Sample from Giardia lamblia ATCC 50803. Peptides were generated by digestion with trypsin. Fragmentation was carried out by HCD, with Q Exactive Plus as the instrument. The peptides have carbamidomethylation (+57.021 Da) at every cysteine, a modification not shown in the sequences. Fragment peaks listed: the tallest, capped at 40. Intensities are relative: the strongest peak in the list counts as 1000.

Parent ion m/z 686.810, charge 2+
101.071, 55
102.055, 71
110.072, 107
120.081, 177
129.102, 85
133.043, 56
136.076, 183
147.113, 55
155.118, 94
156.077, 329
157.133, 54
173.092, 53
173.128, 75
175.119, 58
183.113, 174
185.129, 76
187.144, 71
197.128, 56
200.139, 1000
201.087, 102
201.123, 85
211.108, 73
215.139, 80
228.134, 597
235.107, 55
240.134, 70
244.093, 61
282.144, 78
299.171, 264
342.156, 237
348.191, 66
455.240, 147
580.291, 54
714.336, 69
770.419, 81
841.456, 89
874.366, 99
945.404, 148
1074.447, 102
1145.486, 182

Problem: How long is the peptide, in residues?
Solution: 11 residues long.

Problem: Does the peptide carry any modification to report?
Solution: No reportable modification.

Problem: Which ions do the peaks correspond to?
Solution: immonium E (102.055); immonium H (110.072); immonium C(cam) (133.043); y1 (156.077); internal-LA-CO (157.133); internal-AE-CO (173.092); internal-LA (185.129); a2 (200.139); internal-AE (201.087); b2-NH3 (211.108); b2 (228.134); b3-NH3 (282.144); b3 (299.171); y2 (342.156); y3 (455.240); y5 (714.336); y6 (874.366); y7 (945.404); y8 (1074.447); y9 (1145.486)

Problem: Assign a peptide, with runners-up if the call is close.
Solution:
#1 NLAEACCVLWH: 99%